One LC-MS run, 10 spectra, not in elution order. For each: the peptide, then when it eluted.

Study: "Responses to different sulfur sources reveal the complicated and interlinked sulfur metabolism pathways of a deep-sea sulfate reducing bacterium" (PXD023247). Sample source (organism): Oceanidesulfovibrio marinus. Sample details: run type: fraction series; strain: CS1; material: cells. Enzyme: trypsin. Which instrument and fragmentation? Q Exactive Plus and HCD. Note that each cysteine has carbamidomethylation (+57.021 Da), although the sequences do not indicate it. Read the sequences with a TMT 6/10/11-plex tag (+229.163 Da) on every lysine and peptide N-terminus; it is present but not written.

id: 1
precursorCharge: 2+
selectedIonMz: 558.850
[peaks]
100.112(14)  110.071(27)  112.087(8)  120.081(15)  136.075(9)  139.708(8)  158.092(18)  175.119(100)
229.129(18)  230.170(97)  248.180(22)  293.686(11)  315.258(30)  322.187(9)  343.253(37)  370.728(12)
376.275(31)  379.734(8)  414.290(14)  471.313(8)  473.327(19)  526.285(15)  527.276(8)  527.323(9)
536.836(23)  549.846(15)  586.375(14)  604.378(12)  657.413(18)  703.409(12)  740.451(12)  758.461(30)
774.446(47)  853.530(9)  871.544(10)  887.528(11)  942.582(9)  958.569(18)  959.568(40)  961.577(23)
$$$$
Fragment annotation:
175.119,y1
703.409,y7
774.446,y8
343.253,b1
414.290,b2
586.375,b4
657.413,b5
758.461,b6
871.544,b7
942.582,b8
158.092,y1-NH3
229.129,y2-NH3
740.451,b6-H2O
853.530,b7-H2O
315.258,a1
549.846,precursor-H2O++
112.087,R-NH3 immonium
230.170,whole tag
Best candidate: IATAATLAR
Estimated confidence: confident
Elution time: 27.2 minutes

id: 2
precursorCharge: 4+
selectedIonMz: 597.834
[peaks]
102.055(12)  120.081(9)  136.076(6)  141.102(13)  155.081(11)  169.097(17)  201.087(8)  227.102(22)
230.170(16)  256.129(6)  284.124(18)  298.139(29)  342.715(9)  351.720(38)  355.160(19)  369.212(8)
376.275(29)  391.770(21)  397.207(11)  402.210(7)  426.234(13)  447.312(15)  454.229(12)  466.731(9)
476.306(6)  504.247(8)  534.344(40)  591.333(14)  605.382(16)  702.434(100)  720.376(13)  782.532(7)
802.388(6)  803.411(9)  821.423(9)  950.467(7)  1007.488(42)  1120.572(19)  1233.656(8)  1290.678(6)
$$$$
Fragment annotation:
376.275,y1
447.312,y2
534.344,y3
605.382,y4
702.434,y5
351.720,y5++
476.306,b2
591.333,b3
720.376,b4
821.423,b5
950.467,b6
1007.488,b7
1120.572,b8
1233.656,b9
1290.678,b10
342.715,y5-H2O++
803.411,b5-H2O
141.102,PA-CO internal
155.081,GP internal
169.097,PA internal
201.087,EA internal
227.102,PE internal
256.129,PAS internal
284.124,GPE internal
298.139,PEA internal
355.160,GPEA internal
397.207,LGPE internal
102.055,E immonium
120.081,F immonium
230.170,whole tag
Best candidate: FVDETEGLLGPEAVPASAK
Estimated confidence: confident
Elution time: 48.9 minutes

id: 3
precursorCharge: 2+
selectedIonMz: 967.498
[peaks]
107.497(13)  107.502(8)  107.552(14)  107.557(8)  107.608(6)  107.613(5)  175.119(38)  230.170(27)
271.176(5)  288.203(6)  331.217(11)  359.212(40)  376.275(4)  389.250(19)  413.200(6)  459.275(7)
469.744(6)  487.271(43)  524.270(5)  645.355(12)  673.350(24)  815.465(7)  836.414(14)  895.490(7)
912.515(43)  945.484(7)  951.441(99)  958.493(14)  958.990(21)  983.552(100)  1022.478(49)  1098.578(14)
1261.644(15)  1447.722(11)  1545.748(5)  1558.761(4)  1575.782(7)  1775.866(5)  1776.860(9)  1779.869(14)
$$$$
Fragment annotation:
175.119,y1
288.203,y2
389.250,y3
815.465,y7
912.515,y8
983.552,y9
1098.578,y10
1261.644,y11
1447.722,y12
1575.782,y13
359.212,b1
487.271,b2
673.350,b3
836.414,b4
951.441,b5
1022.478,b6
1545.748,b11
271.176,y2-NH3
895.490,y8-NH3
1558.761,y13-NH3
331.217,a1
459.275,a2
645.355,a3
958.493,precursor-H2O++
958.990,precursor-NH3++
524.270,PPSLE internal
230.170,whole tag
Best candidate: EQWYDAPPSLETLR
Estimated confidence: confident
Elution time: 43.4 minutes

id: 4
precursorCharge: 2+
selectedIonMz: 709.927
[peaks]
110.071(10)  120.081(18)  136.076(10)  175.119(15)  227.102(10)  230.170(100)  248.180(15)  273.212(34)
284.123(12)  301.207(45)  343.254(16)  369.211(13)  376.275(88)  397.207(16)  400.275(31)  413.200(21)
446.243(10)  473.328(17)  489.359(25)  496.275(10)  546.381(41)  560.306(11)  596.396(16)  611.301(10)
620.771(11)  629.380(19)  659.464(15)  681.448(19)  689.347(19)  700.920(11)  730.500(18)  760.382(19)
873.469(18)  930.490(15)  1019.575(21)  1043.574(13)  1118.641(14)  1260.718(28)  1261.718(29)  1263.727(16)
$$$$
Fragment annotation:
376.275,y1
489.359,y2
546.381,y3
659.464,y4
730.500,y5
1019.575,y7
1118.641,y8
301.207,b1
400.275,b2
560.306,b3
689.347,b4
760.382,b5
873.469,b6
930.490,b7
1043.574,b8
273.212,a1
700.920,precursor-H2O++
230.170,whole tag
Best candidate: AVCEALGIK
Estimated confidence: confident
Elution time: 37.0 minutes

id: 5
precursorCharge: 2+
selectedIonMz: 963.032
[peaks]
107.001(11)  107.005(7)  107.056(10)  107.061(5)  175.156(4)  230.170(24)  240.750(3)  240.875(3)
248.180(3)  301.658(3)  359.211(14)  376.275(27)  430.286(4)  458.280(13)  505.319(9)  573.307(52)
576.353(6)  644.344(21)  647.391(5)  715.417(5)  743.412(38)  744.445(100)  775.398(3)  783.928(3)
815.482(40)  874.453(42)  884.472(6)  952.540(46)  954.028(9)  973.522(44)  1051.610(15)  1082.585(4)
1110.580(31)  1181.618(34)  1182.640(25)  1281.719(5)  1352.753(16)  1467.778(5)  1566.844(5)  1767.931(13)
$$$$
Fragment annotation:
376.275,y1
505.319,y2
576.353,y3
647.391,y4
744.445,y5
815.482,y6
952.540,y7
1051.610,y8
1182.640,y9
1281.719,y10
1352.753,y11
1467.778,y12
1566.844,y13
783.928,y13++
359.211,b1
458.280,b2
573.307,b3
644.344,b4
743.412,b5
874.453,b6
973.522,b7
1110.580,b8
1181.618,b9
775.398,b13++
430.286,a2
715.417,a5
1082.585,a8
954.028,precursor-H2O++
230.170,whole tag
Best candidate: EVDAVMVHAPAAEK
Estimated confidence: confident
Elution time: 30.4 minutes

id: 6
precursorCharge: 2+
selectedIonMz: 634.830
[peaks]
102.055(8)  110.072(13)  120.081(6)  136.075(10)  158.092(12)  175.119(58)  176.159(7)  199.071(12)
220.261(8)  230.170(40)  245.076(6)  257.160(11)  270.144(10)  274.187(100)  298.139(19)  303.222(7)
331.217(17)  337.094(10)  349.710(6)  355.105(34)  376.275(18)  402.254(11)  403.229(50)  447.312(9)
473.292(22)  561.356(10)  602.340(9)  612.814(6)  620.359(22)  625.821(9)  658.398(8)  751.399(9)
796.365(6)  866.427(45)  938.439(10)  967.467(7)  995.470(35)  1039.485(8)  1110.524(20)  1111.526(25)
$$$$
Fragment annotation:
175.119,y1
274.187,y2
403.229,y3
796.365,y6
938.439,y8
331.217,b1
402.254,b2
473.292,b3
620.359,b4
751.399,b5
866.427,b6
995.470,b7
158.092,y1-NH3
257.160,y2-NH3
303.222,a1
625.821,precursor-H2O++
245.076,DE internal
102.055,E immonium
120.081,F immonium
230.170,whole tag
Best candidate: TAAFMDEVR
Estimated confidence: confident
Elution time: 30.7 minutes

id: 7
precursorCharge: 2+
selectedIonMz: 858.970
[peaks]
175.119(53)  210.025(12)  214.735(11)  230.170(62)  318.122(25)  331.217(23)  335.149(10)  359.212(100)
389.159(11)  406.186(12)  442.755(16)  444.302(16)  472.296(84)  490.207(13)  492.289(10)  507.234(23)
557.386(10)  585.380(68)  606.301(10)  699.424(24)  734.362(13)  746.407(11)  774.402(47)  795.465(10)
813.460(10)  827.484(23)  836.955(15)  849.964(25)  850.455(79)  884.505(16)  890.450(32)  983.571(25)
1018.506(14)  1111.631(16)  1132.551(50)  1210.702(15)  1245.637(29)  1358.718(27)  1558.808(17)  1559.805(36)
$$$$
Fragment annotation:
175.119,y1
335.149,y2
406.186,y3
507.234,y4
606.301,y5
734.362,y6
890.450,y8
1018.506,y9
1132.551,y10
1245.637,y11
1358.718,y12
359.212,b1
472.296,b2
585.380,b3
699.424,b4
827.484,b5
884.505,b6
983.571,b7
1111.631,b8
1210.702,b9
318.122,y2-NH3
389.159,y3-NH3
490.207,y4-NH3
331.217,a1
444.302,a2
557.386,a3
849.964,precursor-H2O++
850.455,precursor-NH3++
230.170,whole tag
Best candidate: ELINQGVQVTACR
Estimated confidence: confident
Elution time: 29.5 minutes

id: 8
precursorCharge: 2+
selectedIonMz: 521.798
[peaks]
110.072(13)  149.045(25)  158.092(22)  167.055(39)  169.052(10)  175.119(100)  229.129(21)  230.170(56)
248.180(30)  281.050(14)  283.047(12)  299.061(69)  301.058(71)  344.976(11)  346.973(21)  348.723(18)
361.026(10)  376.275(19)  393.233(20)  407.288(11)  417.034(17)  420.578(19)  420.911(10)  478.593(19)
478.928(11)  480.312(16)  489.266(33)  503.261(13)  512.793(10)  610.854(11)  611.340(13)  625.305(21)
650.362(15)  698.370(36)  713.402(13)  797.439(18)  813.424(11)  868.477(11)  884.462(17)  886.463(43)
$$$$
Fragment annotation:
175.119,y1
650.362,y6
393.233,b1
611.340,b3
698.370,b4
797.439,b5
868.477,b6
158.092,y1-NH3
229.129,y2-NH3
512.793,precursor-H2O++
230.170,whole tag
Best candidate: YFASVAR
Estimated confidence: confident
Elution time: 26.4 minutes

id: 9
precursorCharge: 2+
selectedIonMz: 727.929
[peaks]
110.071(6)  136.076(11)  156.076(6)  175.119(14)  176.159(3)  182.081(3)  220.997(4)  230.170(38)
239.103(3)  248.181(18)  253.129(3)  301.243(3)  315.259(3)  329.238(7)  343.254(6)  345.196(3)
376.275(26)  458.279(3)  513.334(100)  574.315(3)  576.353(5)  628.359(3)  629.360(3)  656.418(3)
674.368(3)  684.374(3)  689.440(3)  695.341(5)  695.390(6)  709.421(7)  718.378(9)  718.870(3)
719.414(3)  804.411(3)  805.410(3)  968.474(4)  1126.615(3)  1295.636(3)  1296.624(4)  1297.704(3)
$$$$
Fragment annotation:
376.275,y1
576.353,y3
689.440,y4
1126.615,y7
329.238,b1
629.360,b3
301.243,a1
719.414,precursor-NH3++
110.071,H immonium
230.170,whole tag
Best candidate: VWNHLAEK
Estimated confidence: confident
Elution time: 28.9 minutes

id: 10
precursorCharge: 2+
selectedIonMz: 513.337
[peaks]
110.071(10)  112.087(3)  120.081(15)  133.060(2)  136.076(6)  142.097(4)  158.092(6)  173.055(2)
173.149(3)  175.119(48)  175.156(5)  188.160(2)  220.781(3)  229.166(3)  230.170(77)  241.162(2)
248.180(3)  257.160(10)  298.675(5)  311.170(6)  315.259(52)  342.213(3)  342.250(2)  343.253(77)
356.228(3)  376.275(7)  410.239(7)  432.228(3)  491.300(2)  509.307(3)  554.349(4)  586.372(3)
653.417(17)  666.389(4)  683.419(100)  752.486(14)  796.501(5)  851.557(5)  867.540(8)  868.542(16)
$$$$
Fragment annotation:
175.119,y1
586.372,y6
683.419,y7
342.213,y7++
343.253,b1
554.349,b4
653.417,b5
752.486,b6
851.557,b7
158.092,y1-NH3
257.160,y2-NH3
356.228,y3-NH3
666.389,y7-NH3
315.259,a1
311.170,PGGV internal
410.239,PGGVV internal
509.307,PGGVVV internal
112.087,R-NH3 immonium
230.170,whole tag
Best candidate: IPGGVVVR
Estimated confidence: confident
Elution time: 30.3 minutes